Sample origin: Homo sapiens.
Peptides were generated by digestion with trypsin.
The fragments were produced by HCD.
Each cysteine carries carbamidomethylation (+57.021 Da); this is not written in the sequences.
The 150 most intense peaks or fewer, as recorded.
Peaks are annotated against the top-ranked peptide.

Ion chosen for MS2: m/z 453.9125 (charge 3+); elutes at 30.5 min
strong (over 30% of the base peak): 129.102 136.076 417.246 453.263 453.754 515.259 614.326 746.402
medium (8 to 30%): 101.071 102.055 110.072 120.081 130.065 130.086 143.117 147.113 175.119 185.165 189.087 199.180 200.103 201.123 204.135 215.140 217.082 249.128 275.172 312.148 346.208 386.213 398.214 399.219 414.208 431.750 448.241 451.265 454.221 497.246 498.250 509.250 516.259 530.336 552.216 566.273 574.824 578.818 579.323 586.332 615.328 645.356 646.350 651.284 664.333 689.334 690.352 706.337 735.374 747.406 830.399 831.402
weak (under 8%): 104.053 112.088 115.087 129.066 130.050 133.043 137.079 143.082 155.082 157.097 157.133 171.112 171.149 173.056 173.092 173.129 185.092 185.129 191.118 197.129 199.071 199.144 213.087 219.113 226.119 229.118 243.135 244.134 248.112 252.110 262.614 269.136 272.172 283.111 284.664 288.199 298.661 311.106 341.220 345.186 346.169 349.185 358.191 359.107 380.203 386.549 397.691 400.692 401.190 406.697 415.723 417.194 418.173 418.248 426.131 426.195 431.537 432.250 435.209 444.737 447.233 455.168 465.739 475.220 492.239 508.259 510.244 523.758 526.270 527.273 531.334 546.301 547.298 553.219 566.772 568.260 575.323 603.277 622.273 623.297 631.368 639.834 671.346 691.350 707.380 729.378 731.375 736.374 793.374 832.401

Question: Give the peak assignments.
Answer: y1+ 147.113 | y2+ 204.135 | y3+ 275.172 | y4+ 346.208 | y5+ 417.246 | y7+ 645.356 | y8+ 746.402 | b3+ 414.208 | b4+ 515.259 | b5+ 614.326 | b6++ 358.191 | b7+ 830.399 | y1-H2O+ 129.102 | y1-NH3+ 130.086 | y8-NH3+ 729.378 | b4-H2O+ 497.246 | b4-H2O++ 249.128 | b5-H2O++ 298.661 | b6-H2O++ 349.185 | b7-H2O++ 406.697 | a3+ 386.213 | a5+ 586.332 | precursor-NH3+++ 448.241 | internal AAG 200.103 | imm(Q) 101.071 | imm(E) 102.055 | imm(R-NH3) 112.088 | y5+ iso1 418.248 | b4-H2O+ iso1 498.250 | b4+ iso1 516.259 | b5+ iso1 615.328 | y8+ iso1 747.406 | b7+ iso1 831.402 | b7+ iso2 832.401

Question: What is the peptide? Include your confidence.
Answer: RQETVTDLAAAGK (firm, 99%)

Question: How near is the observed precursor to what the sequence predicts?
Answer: Computed m/z 453.9124, giving +0.2 ppm error.

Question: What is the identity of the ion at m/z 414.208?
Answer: m/z 414.208 is b3+: the first 3 residues (RQE), charge 1+.

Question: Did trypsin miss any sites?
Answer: 1 missed: after R1.